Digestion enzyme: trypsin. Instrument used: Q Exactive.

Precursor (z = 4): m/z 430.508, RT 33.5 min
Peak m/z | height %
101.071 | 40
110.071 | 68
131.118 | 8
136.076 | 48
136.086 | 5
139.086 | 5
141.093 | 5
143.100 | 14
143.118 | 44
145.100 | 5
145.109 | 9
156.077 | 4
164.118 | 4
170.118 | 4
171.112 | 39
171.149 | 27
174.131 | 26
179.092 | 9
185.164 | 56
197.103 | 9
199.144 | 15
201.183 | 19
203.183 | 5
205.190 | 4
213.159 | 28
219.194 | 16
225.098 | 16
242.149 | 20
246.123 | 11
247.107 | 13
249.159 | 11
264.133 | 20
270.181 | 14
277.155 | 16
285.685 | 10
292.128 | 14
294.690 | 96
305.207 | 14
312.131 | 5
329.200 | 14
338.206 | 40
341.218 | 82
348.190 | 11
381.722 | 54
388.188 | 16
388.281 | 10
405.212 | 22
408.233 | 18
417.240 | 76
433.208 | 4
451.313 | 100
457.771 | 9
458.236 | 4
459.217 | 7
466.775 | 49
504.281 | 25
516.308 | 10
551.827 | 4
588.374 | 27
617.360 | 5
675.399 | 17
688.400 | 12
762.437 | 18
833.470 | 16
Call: VIQYLAVVASSHK[iTRAQ8plex] [firm]
Molecular formula: C72[13C]7H131N20[15N]O21
Intensity explained: 84%
Cleavages seen: 11 of 12
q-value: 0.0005
Explained peaks:
451.313: y1
588.374: y2
294.690: y2++
675.399: y3
338.206: y3++
762.437: y4
381.722: y4++
833.470: y5
417.240: y5++
466.775: y6++
516.308: y7++
551.827: y8++
213.159: b2
341.218: b3
504.281: b4
617.360: b5
688.400: b6
329.200: y3-H2O++
408.233: y5-H2O++
457.771: y6-H2O++
185.164: a2
143.118: AV-CO internal
171.112: AV internal
171.149: VV-CO internal
197.103: SH-CO internal
199.144: VV internal
225.098: SH internal
242.149: IQ internal
249.159: YL-CO internal
264.133: QY-CO internal
270.181: AVV internal
277.155: YL internal
292.128: QY internal
312.131: SSH internal
348.190: YLA internal
405.212: IQY internal
101.071: imm(Q)
110.071: imm(H)
136.076: imm(Y)